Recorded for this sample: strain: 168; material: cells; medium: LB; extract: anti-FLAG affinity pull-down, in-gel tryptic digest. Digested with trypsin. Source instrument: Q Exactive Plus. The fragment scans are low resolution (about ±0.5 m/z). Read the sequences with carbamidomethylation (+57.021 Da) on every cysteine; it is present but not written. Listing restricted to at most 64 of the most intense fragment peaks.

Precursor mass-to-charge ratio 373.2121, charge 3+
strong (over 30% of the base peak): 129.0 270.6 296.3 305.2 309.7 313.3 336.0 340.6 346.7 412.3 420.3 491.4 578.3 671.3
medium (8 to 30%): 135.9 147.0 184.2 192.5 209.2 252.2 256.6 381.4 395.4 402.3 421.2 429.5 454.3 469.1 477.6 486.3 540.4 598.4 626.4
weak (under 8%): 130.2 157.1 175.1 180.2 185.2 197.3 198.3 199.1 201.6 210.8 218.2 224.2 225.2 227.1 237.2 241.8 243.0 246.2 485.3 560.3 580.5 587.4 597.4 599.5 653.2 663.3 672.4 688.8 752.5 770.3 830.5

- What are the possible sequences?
  KLAVQSADSAK 0.99

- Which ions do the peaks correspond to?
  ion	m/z
y1	147.0
y2	218.2
y3	305.2
y4	420.3
y5	491.4
y5++	246.2
y6	578.3
b3	313.3
b4	412.3
b5	540.4
b5++	270.6
y1-H2O	129.0
b2-H2O	224.2
b2-NH3	225.2
b10-H2O++ or b10-NH3++	477.6
b10++ or y10-H2O++	486.3
y4 13C	421.2

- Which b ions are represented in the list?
  b3, b4 and b5.

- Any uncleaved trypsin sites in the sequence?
  n = 1; after K1.

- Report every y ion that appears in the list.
  y1, y2, y3, y4, y5 and y6.

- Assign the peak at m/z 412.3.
  Identity of m/z 412.3: b4 - the first 4 residues (KLAV), charge 1+.